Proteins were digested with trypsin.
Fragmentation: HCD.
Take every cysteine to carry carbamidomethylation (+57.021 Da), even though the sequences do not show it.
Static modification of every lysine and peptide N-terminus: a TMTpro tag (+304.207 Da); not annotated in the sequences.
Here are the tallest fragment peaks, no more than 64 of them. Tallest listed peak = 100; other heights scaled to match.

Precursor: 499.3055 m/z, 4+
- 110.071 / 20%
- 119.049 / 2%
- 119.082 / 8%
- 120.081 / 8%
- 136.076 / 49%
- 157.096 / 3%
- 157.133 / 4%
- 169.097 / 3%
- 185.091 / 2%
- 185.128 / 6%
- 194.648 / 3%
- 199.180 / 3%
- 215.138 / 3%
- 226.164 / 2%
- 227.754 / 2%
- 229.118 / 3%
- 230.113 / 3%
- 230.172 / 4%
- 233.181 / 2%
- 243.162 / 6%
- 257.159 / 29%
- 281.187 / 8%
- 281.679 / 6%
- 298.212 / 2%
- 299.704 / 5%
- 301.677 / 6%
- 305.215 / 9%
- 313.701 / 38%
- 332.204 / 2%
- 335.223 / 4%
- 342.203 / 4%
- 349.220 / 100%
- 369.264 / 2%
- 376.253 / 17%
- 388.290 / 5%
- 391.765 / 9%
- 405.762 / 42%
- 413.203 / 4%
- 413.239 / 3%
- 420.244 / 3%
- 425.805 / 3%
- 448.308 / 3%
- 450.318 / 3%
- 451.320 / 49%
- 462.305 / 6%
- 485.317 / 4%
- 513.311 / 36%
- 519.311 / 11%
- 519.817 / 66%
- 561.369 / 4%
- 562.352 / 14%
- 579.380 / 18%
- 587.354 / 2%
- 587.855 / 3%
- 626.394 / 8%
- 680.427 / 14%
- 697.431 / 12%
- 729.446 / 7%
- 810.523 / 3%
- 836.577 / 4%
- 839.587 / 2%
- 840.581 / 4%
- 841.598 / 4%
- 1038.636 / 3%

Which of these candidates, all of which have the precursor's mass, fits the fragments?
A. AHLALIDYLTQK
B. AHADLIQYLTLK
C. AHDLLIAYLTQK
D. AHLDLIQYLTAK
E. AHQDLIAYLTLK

Option A. b and y ions with a match: 16 for A, 5 for B, 9 for C, 7 for D and 5 for E.

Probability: 99%
Fragment annotation:
mz,ion
451.320,y1
226.164,y1 2+
579.380,y2
680.427,y3
376.253,b1
513.311,b2
257.159,b2 2+
626.394,b3
313.701,b3 2+
697.431,b4
349.220,b4 2+
810.523,b5
405.762,b5 2+
462.305,b6 2+
1038.636,b7
519.817,b7 2+
561.369,y2-H2O
562.352,y2-NH3
281.679,y2-NH3 2+
332.204,y3-NH3 2+
485.317,a2
157.133,int(LA-CO)
185.128,int(LA)
215.138,int(LT)
229.118,int(ID)
230.113,int(TQ)
298.212,int(LAL)
342.203,int(LID)
413.239,int(ALID)
110.071,immonium H
136.076,immonium Y
305.215,whole tag